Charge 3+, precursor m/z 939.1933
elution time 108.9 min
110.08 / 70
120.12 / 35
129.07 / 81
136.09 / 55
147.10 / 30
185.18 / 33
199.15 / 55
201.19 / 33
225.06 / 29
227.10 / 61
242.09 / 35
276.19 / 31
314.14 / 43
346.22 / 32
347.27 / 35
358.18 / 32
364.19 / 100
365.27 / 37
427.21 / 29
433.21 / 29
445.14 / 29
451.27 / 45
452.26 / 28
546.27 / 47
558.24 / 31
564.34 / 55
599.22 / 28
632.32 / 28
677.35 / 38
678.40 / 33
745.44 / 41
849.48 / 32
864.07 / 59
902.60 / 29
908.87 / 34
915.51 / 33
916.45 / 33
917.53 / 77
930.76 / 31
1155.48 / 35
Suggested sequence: LLHSLIAELKPEMSGPALAVIENLEK 90%
Mods: none | Chemical formula: C127H215N31O38S | Calculated mass: 2814.5565 Da | Mass error: +0.6 ppm | Share of listed intensity explained: 51% | Backbone bonds with an ion: 11 of 25 | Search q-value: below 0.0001 | Measured neutral mass: 2814.558 Da | Order taken from the database: A7-K10, P11-L18, A19-V20, E22-L24
Identified fragments:
mz,ion
364.19,b3
129.07,y1-H2O
110.08,imm. H
227.10,b2
864.07,y24 3+
564.34,b5
199.15,a2
451.27,b4
745.44,y6
677.35,b6
915.51,y8
346.22,b3-H2O
849.48,y16 2+
276.19,y2
147.10,y1
433.21,b4-H2O
599.22,y11 2+ or b11-H2O 2+
632.32,y5

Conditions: Digestion was done with trypsin. Analysis was carried out on Orbitrap Fusion Lumos. Fragment m/z values are accurate only to about 0.5.